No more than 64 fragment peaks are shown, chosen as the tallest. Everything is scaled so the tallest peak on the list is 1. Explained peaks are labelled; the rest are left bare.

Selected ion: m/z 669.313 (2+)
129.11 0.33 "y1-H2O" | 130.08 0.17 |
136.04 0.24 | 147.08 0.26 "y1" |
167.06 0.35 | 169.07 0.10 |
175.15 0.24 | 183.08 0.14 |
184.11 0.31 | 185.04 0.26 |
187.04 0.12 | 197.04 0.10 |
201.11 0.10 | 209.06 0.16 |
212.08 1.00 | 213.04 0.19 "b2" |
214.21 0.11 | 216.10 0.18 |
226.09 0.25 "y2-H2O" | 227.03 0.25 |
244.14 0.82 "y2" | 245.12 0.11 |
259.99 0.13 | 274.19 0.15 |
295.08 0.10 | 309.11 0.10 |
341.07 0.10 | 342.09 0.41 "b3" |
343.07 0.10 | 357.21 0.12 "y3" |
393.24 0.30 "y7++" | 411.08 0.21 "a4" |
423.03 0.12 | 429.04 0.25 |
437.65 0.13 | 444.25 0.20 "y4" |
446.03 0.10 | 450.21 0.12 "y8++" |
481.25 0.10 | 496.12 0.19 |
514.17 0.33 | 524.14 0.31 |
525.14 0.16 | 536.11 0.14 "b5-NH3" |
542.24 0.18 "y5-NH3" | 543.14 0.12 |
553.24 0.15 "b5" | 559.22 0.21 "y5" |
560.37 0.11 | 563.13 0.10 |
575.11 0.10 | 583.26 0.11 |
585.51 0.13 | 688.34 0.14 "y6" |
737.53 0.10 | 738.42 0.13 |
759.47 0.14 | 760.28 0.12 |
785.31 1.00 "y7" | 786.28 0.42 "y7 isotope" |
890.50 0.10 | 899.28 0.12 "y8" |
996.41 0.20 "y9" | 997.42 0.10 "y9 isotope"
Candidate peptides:
* (-17.03)-QTEPNPEDSLPK, almost certain
PTMs: ammonia loss on the N-terminus; Matched intensity: 44%; Bond coverage: 10 of 11

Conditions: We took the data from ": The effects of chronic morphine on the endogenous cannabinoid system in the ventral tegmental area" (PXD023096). Species: Rattus norvegicus. Recorded for this sample: strain: Sprague Dawley; material: ventral tegmental area tissue; extract: RIPA lysate, SDS-PAGE in-gel trypsin digest. Source instrument: Orbitrap Fusion Lumos. Expect fragment mass errors of up to 0.5 m/z.